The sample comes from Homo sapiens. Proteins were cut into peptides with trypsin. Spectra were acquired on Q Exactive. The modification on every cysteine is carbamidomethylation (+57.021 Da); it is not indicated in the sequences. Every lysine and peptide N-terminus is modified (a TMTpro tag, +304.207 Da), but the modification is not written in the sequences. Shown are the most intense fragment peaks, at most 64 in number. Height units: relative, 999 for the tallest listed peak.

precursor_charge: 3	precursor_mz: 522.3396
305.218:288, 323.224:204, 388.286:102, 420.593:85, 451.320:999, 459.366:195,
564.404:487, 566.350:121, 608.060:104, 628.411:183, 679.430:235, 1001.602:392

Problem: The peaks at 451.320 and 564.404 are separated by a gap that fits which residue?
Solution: The interval measures 113.084 and matches leucine or isoleucine (L/I), residue mass 113.084.

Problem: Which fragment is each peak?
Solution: 451.320 = y1 +K, 564.404 = y2 +L, 679.430 = y3 +D, 323.224 = b3 2+ +RLA, 1001.602 = b6 +IQD, 628.411 = b3-NH3

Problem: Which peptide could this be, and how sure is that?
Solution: {"RLAIQDLK": 0.98}

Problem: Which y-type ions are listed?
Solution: y1, y2 and y3.

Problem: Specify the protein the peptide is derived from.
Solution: Integrator complex subunit 7 (INTS7, Q9NVH2), residues 270 to 277.